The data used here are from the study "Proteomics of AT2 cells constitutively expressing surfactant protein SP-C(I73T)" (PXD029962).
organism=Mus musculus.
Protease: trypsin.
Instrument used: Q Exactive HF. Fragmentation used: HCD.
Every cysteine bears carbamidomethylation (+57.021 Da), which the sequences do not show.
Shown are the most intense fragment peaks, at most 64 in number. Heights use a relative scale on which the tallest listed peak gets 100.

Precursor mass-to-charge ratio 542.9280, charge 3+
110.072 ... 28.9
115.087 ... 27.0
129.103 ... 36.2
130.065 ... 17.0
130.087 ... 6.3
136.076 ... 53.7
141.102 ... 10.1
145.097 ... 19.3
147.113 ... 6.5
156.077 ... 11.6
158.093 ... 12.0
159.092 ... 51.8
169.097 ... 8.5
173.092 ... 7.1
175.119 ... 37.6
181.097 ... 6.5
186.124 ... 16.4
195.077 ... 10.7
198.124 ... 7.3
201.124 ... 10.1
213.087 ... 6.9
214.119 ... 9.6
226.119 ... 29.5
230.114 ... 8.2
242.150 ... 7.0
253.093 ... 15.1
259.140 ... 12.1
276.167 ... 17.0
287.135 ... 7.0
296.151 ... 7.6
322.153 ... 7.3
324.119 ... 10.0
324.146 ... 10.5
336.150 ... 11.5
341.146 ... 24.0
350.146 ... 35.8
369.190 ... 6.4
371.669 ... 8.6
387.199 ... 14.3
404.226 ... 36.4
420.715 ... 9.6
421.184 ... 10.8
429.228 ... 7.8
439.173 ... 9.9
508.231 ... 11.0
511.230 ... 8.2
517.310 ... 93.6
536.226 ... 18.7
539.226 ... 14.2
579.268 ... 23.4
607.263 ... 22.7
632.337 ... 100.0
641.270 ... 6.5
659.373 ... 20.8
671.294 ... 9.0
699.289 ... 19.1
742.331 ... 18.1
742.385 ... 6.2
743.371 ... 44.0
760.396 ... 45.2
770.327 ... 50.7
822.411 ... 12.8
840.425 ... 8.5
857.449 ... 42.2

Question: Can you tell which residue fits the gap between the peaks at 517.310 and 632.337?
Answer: Gap 115.027: aspartate (D), residue mass 115.027.

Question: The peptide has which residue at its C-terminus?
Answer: Arginine (R)

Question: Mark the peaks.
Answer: immonium H at 110.072, immonium Y at 136.076, a2 at 141.102, y1-NH3 at 158.093, immonium W at 159.092, b2 at 169.097, y1 at 175.119, int. PQ-CO at 198.124, int. PD at 213.087, int. PQ at 226.119, int. QT at 230.114, int. LQ at 242.150, int. DH at 253.093, y2-NH3 at 259.140, y2 at 276.167, int. HW-CO at 296.151, int. HW at 324.146, int. PQD at 341.146, int. PDH at 350.146, y3-NH3 at 387.199, y3 at 404.226, y7-NH3²⁺ at 420.715, b4 at 421.184, y7²⁺ at 429.228, int. DHW at 439.173, y4 at 517.310, int. PDHW at 536.226, a5 at 579.268, b5 at 607.263, y5 at 632.337, int. PDHWY at 699.289, a6 at 742.331, y6-H2O at 742.385, y6-NH3 at 743.371, y6 at 760.396, b6 at 770.327, y7-NH3 at 840.425, y7 at 857.449

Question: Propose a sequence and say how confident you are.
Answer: APDHWYPQDLQTR, near certain

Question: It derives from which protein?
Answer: Glutathione S-transferase theta-3 (Gstt3, Q99L20), residues 80 to 92; the same sequence is also encoded elsewhere (other genes: 1).

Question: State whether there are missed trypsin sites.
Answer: Zero.